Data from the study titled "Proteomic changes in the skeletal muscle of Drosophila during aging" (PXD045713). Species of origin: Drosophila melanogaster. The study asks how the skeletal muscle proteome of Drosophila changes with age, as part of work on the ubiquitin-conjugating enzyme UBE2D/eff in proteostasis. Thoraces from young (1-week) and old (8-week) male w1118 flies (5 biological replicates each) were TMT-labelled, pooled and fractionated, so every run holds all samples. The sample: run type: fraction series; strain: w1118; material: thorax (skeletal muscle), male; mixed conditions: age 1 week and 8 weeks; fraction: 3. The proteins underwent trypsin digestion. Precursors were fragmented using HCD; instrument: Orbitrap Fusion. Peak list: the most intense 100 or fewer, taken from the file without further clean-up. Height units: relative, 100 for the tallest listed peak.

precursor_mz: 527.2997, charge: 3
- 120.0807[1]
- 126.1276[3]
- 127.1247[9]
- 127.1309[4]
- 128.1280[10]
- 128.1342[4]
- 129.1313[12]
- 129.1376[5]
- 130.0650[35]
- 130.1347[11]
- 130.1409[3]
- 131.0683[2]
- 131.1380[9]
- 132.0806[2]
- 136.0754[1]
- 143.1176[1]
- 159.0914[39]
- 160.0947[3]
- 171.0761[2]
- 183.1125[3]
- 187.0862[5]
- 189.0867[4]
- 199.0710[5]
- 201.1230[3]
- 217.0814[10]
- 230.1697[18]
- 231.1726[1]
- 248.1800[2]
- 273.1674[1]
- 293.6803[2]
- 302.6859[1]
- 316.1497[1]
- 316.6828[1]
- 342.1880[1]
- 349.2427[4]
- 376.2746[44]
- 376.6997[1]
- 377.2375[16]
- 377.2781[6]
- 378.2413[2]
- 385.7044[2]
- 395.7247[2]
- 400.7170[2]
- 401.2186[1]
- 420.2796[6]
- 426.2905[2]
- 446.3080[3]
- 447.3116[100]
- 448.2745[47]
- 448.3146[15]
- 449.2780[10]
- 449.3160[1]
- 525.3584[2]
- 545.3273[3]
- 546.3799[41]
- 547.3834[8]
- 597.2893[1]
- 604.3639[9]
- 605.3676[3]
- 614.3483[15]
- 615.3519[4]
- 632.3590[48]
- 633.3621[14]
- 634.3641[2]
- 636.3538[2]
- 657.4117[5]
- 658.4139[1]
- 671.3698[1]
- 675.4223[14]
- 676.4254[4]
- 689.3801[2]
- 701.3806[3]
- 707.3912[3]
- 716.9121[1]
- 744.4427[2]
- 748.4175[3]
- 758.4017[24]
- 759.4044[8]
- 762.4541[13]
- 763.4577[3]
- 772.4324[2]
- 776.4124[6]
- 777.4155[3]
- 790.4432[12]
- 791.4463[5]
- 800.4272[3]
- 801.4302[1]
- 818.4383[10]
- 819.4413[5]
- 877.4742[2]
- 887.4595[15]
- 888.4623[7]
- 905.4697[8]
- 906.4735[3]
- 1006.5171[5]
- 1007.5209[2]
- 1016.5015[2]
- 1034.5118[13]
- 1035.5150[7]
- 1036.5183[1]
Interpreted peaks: 376.27 (y1 +K[TMT6plex]), 447.31 (y2 +A), 546.38 (y3 +V), 675.42 (y4 +E), 762.45 (y5 +S), 377.24 (b1 +[TMT6plex]-F), 448.27 (b2 +A), 545.33 (b3 +P), 632.36 (b4 +S), 818.44 (b5 +W), 905.47 (b6 +S), 1034.51 (b7 +E), 657.41 (y4-H2O), 744.44 (y5-H2O), 614.35 (b4-H2O), 800.43 (b5-H2O), 887.46 (b6-H2O), 1016.50 (b7-H2O), 349.24 (a1), 420.28 (a2), 604.36 (a4), 877.47 (a6), 1006.52 (a7), 790.44 (p^2), 189.09 (int. SE-CO), 199.07 (int. SE-H2O), 217.08 (int. SE), 316.15 (int. SEV), 120.08 (immonium F), 159.09 (immonium W), 230.17 (whole tag), 126.13 (tag reporter), 127.12 (tag reporter), 127.13 (tag reporter), 128.13 (tag reporter), 128.13 (tag reporter), 129.13 (tag reporter), 129.14 (tag reporter), 130.13 (tag reporter), 130.14 (tag reporter), 131.14 (tag reporter), 160.09 (immonium W 13C), 231.17 (whole tag 13C), 377.28 (y1 13C), 378.24 (b1 13C), 448.31 (y2 13C), 449.28 (b2 13C), 449.32 (y2 13C2), 547.38 (y3 13C), 605.37 (a4 13C), 615.35 (b4-H2O 13C), 633.36 (b4 13C), 634.36 (b4 13C2), 658.41 (y4-H2O 13C), 676.43 (y4 13C), 763.46 (y5 13C), 801.43 (b5-H2O 13C), 819.44 (b5 13C), 888.46 (b6-H2O 13C), 906.47 (b6 13C), 1007.52 (a7 13C), 1035.52 (b7 13C), 1036.52 (b7 13C2)
Peptide candidates: {"[TMT6plex]-FAPSWSEVAK[TMT6plex]": "99%"}
PTMs: a TMT 6/10/11-plex tag on the N-terminus and a TMT 6/10/11-plex tag on K10; Precursor mass error: -2.5 ppm; Matched intensity: 83%; Bonds covered: 9 of 9; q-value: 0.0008; Order not fixed by the main ion series: none